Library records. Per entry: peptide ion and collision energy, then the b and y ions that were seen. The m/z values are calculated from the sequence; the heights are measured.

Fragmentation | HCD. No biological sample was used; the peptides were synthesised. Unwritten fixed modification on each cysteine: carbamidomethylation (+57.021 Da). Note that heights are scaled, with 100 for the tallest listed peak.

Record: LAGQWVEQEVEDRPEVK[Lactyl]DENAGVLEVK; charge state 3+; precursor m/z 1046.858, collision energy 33
147.113 48 y1
185.128 100 b2
242.150 33 b3
246.181 73 y2
370.208 47 b4
375.224 23 y3
488.308 71 y4
556.288 27 b5
644.398 20 y6
655.356 25 b6
958.520 21 y9
1000.003 28 y17++
1049.537 44 y18++
1073.547 20 y10
1114.058 26 y19++
1155.548 23 b19++
1178.087 42 y20++
1242.609 100 y21++
1292.143 42 y22++
1385.182 37 y23++

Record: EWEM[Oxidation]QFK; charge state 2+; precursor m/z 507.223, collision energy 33
147.113 65 y1
294.181 50 y2
316.129 5 b2
422.240 25 y3
569.275 58 y4
698.318 100 y5
884.397 5 y6

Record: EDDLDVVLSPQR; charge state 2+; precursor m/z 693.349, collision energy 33
175.119 11 y1
245.077 7 b2
303.178 2 y2
360.104 27 b3
400.230 31 y3
457.259 1 y8++
473.188 4 b4
487.262 72 y4
588.215 12 b5
600.346 81 y5
687.283 10 b6
699.415 100 y6
786.352 2 b7
798.483 51 y7
913.510 73 y8
1026.594 11 y9
1141.621 11 y10
1256.648 2 y11

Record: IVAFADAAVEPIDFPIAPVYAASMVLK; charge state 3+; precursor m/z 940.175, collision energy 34
147.113 6 y1
213.160 23 b2
260.197 8 y2
284.197 19 b3
359.265 7 y3
431.265 8 b4
490.306 10 y4
502.302 4 b5
539.802 10 y10++
577.338 17 y5
617.329 8 b6
648.375 18 y6
688.366 22 b7
719.412 17 y7
759.404 29 b8
858.472 16 b9
882.475 33 y8
981.544 12 y9
987.515 21 b10
1078.597 100 y10
1149.634 36 y11
1262.718 12 y12
1359.771 46 y13
1506.839 7 y14
1621.866 4 y15

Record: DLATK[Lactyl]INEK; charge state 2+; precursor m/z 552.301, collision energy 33
147.113 17 y1
229.118 82 b2
276.155 10 y2
300.155 12 b3
301.163 1 b5++
352.203 4 y5++
390.198 45 y3
401.203 3 b4
402.727 16 y6++
438.245 4 y7++
503.282 46 y4
601.319 2 b5
703.398 44 y5
804.446 71 y6
875.483 100 y7

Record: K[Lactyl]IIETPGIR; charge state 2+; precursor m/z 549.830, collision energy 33
175.119 10 y1
272.166 2 y5++
288.203 1 y2
314.207 19 b2
345.224 1 y3
393.229 1 y7++
427.292 5 b3
442.277 13 y4
543.325 20 y5
556.334 1 b4
657.382 1 b5
672.367 27 y6
785.452 100 y7
811.456 1 b7
898.536 16 y8